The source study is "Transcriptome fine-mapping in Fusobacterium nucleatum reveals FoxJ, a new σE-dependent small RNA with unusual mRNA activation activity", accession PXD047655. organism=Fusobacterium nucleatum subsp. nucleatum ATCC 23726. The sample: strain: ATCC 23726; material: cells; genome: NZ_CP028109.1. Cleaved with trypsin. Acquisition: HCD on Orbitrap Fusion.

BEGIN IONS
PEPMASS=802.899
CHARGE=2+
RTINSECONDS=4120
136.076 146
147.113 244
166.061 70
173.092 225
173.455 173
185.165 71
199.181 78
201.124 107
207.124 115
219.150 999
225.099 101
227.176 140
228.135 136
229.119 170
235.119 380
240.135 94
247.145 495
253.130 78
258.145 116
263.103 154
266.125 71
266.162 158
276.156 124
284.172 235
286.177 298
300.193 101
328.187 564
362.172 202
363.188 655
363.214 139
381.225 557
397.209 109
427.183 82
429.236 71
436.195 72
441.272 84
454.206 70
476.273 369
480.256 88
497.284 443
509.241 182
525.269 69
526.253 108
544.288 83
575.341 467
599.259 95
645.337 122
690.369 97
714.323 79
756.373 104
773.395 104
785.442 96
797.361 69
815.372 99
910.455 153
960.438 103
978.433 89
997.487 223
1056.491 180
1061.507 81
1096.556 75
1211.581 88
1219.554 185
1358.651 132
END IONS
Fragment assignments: 147.113: y1 +K, 284.172: y2 +H, 381.225: y3 +P, 544.288: y4 +Y, 645.337: y5 +T, 773.395: y6 +Q, 910.455: y7 +H, 997.487: y8 +S, 1096.556: y9 +V, 1211.581: y10 +D, 1358.651: y11 +F, 247.145: b2 +FV, 509.241: b4 +FD, 1061.507: b9, 266.162: y2-H2O, 363.214: y3-H2O, 756.373: y6-NH3, 219.150: a2, 362.172: internal VFD, 454.206: internal SHQT, 136.076: immonium Y
Candidate sequences:
1. FVFDVSHQTYPHK, probability 99%
Theoretical neutral mass: 1603.7783 Da | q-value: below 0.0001 | Neutral mass: 1603.783 Da | Order not fixed by the main ion series: F1-V2